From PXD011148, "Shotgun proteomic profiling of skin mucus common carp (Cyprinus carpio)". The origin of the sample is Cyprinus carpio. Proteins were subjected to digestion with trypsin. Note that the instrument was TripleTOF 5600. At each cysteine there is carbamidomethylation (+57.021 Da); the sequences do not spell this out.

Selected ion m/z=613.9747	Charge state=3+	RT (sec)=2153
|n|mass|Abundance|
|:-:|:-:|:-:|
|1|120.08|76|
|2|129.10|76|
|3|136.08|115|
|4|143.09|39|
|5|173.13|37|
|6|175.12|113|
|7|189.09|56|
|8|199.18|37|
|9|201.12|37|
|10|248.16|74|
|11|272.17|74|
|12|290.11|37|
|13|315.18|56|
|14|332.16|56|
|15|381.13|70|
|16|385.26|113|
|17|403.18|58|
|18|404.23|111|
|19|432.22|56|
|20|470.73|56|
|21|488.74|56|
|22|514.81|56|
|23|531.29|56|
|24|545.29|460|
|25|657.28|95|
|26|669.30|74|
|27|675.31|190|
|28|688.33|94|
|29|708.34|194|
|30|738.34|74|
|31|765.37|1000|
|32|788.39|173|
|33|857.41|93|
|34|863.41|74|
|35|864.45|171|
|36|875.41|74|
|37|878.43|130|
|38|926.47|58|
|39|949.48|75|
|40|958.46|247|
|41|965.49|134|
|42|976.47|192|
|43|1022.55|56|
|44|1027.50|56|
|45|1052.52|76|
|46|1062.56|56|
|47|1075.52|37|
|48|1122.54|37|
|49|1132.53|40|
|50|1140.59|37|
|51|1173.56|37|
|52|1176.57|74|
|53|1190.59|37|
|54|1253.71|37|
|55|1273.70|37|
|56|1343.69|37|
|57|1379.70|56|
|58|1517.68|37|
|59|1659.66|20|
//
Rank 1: STSRQDLSTVGYCLPR
Confidence in the match: confident, 99%
Calculated monoisotopic mass: 1838.8945 Da
Precursor mass error: +4.2 ppm
Explained intensity: 62%
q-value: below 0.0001
Protein match: Desmoplakin a (dspa, A0A8C1SCN8)
Location: 17-32
Organism: Cyprinus carpio
Residues whose order the peaks leave open: S1-T2, S3-R4, Q5-D6
Identified fragments: 136.08 [imm Y], 175.12 [y1], 189.09 [b2], 272.17 [y2], 385.26 [y3], 432.22 [b4], 488.74 [b9++], 545.29 [y4], 675.31 [b6], 708.34 [y5], 765.37 [y6], 788.39 [b7], 857.41 [b8-H2O], 864.45 [y7], 875.41 [b8], 958.46 [b9-H2O], 965.49 [y8], 976.47 [b9], 1052.52 [y9], 1075.52 [b10]